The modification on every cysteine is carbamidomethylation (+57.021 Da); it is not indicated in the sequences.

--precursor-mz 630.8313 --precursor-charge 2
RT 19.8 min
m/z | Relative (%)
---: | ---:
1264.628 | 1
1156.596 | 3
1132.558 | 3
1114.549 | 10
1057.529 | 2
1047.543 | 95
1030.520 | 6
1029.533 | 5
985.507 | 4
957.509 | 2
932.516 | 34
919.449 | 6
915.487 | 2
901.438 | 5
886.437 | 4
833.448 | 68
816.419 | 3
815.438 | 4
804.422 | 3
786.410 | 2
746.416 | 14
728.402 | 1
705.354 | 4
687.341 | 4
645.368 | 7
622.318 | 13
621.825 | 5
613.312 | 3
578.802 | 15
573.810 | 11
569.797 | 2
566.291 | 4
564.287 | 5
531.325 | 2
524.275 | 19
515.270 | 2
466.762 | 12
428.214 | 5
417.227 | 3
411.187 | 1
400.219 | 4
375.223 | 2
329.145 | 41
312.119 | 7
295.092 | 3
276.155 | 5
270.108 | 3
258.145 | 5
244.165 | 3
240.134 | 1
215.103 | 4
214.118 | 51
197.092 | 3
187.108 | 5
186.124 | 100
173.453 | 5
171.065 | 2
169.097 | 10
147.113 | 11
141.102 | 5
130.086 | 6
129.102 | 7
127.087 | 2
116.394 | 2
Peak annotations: 129.102 y1-H2O | 130.086 y1-NH3 | 147.113 y1 | 169.097 int. VS-H2O | 186.124 a2 | 187.108 int. VS | 197.092 b2-NH3 | 214.118 b2 | 215.103 int. VD | 258.145 y2-H2O | 276.155 y2 | 312.119 b3-NH3 | 329.145 b3 | 375.223 y3 | 400.219 a4 | 411.187 b4-NH3 | 417.227 y7²⁺ | 428.214 b4 | 466.762 y8²⁺ | 515.270 y9-H2O²⁺ | 524.275 y9²⁺ | 531.325 y4 | 573.810 y10²⁺ | 621.825 parent-H2O²⁺ | 622.318 parent-NH3²⁺ | 645.368 y5 | 728.402 y6-H2O | 746.416 y6 | 815.438 y7-H2O | 816.419 y7-NH3 | 833.448 y7 | 886.437 b8 | 915.487 y8-NH3 | 932.516 y8 | 957.509 a9 | 985.507 b9 | 1029.533 y9-H2O | 1030.520 y9-NH3 | 1047.543 y9 | 1114.549 b10
Peptide: NVDVSTNRVEK (confident)
Monoisotopic mass: 1259.6470 Da
From protein: Ribosomal RNA small subunit methyltransferase G (rsmG, A0AA86ALN8)
Location: 108-118
Observed mass: 1259.648 Da
Stretches of unproven order: none

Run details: The study covers Sulfurospirillum multivorans and Sulfurospirillum cavolei NBRC 109482. Experimental condition: material: cells; extract: crude extract, short SDS gel cleanup. Proteins were digested with trypsin. Precursors were fragmented using HCD; instrument: Orbitrap Fusion.